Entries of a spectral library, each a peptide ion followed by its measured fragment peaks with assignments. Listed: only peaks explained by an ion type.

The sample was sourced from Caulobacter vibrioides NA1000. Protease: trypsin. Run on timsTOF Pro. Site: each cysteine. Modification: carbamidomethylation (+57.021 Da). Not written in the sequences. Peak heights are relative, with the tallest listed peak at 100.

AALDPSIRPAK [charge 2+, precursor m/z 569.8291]
371.1898	7	b4
375.7313	4	y7-H2O++
442.2561	3	y8++
468.2484	4	b5
534.3033	3	y10++
561.3214	6	precursor-NH3++
584.3915	6	y5
671.4174	20	y6
751.4504	8	y7-NH3
768.4684	100	y7
883.4963	23	y8
996.5864	11	y9
1138.6562	90	precursor
Probability correct: 0.99

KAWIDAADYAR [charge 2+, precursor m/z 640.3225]
370.1963	1	b7-NH3++
386.2176	4	b3
409.2170	3	y3
471.3074	2	a4
499.3028	3	b4
540.7574	1	y9++
567.7597	2	y10-NH3++
595.2785	4	y5
614.3308	3	b5
631.8112	10	precursor-NH3++
666.3192	5	y6
781.3481	12	y7
871.4269	2	b8
894.4248	10	y8
1080.5085	8	y9
1151.5511	4	y10
1279.6425	100	precursor
Probability correct: 0.99

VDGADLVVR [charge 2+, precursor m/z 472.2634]
215.1037	3	b2
244.0926	1	internal DGA
272.1252	5	b3
274.1890	2	y2
343.1588	1	b4
356.2336	2	y3-NH3
359.1211	3	internal DGAD
373.2559	7	y3
458.1950	1	b5
486.3373	30	y4
553.2601	2	b6-H2O
571.2785	4	b6
601.3649	43	y5
672.4016	15	y6
729.4240	100	y7
826.4404	10	y8-H2O
827.4164	3	y8-NH3
844.4504	91	y8
Probability correct: 0.99

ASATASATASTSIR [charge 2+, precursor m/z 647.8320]
230.1123	4	b3
303.1677	4	a4
313.1508	14	b4-H2O
331.1612	26	b4
375.2320	3	y3
384.1866	32	b5-H2O
402.1985	14	b5
471.2214	19	b6-H2O
473.7537	3	y10-H2O++
476.2817	11	y4
489.2302	8	b6
524.2739	6	y11-H2O++
533.2787	13	y11++
542.2558	13	b7-H2O
560.2653	8	b7
563.3120	35	y5
634.3481	43	y6
643.3038	11	b8-H2O
661.3131	8	b8
714.3373	10	b9-H2O
735.3967	100	y7
806.4326	52	y8
875.4476	4	y9-H2O
893.4657	99	y9
964.5041	52	y10
1065.5529	20	y11
1118.5831	14	y12-H2O
Probability correct: 0.99

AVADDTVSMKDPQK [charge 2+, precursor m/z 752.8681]
242.1477	1	b3
372.2197	16	y3
487.2495	4	y4
555.2383	2	b6-H2O
573.2487	3	b6
574.7847	1	y10++
615.3448	3	y5
654.3060	2	b7-H2O
746.3885	4	y6
816.3906	1	y7-NH3
833.4197	7	y7
932.4806	3	y8
1033.5325	7	y9
1133.5098	3	b11
1148.5688	2	y10
1263.5862	5	y11
1334.6263	20	y12
1504.7279	100	precursor
Probability correct: 0.99

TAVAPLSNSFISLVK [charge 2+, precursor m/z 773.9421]
246.1765	2	y2
254.1457	5	b3-H2O
272.1559	16	b3
315.2025	3	a4
325.1818	2	b4-H2O
343.1999	2	b4
446.3014	2	y4
499.2452	3	internal PLSNS
553.3311	3	b6
559.3819	5	y5
594.3419	4	y11-NH3++
629.3679	2	y12-H2O++
638.3658	32	y12++
706.4464	3	y6
907.5168	6	y8
960.5037	2	a10
988.5013	2	b10
994.5518	19	y9
1107.6461	2	y10
1108.6425	2	y10 isotope
1204.6860	100	y11
1275.7181	4	y12
1374.7980	5	y13
Probability correct: 0.99